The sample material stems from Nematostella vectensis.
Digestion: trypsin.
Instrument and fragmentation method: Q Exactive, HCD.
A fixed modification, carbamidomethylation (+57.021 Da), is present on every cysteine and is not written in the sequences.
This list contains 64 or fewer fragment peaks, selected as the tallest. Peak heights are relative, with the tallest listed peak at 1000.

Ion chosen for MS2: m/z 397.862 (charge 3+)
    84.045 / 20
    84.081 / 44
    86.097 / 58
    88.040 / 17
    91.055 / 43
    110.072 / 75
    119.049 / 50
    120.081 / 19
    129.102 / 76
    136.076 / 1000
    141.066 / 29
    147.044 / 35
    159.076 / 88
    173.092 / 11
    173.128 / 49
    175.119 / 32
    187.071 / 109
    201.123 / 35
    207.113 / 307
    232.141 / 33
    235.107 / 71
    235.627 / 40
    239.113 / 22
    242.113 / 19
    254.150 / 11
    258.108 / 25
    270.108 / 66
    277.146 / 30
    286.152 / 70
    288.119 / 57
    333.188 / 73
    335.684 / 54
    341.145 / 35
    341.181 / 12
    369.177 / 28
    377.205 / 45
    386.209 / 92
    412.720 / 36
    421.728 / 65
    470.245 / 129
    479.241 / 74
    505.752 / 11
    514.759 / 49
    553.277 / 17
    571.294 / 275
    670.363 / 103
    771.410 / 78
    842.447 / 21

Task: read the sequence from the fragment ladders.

The neutral mass of the precursor (m/z 397.862, 3+) is 1190.564 Da.

y series, read from the C-terminus, starting from water plus a proton (19.018):
y1 175.119: +156.101 = R
y2 232.141: +57.022 = G
y3 333.188: +101.047 = T
y4 470.245: +137.057 = H
y5 571.294: +101.049 = T
y6 670.363: +99.069 = V
y7 771.410: +101.047 = T
y8 842.447: +71.037 = A
Step from the final y ion to the whole peptide (MH+): 349.12 = possibly W + Y (order not shown)

These steps get as far as <gap 349.12>ATVTHTGR, leaving the gaps open.

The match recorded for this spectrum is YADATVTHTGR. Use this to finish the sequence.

YAD accounts for the 349.12 gap (calc. 349.127).
Total: 1190.568 Da calculated, 1190.564 Da from the precursor.

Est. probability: 99%
Peaks accounted for:
immonium D	88.040
immonium H	110.072
immonium Y	136.076
int(TG-H2O)	141.066
int(TG)	159.076
int(AT)	173.092
int(TV-CO)	173.128
y1	175.119
int(AD)	187.071
int(TV)	201.123
a2	207.113
y2	232.141
b2	235.107
y4 2+	235.627
int(TH)	239.113
int(ADA)	258.108
int(DAT-H2O)	270.108
y5-H2O 2+	277.146
y5 2+	286.152
int(DAT)	288.119
y3	333.188
y6 2+	335.684
y7-H2O 2+	377.205
y7 2+	386.209
y8-H2O 2+	412.720
y8 2+	421.728
y4	470.245
y9 2+	479.241
y10-H2O 2+	505.752
y10 2+	514.759
y5	571.294
y6	670.363
y7	771.410
y8	842.447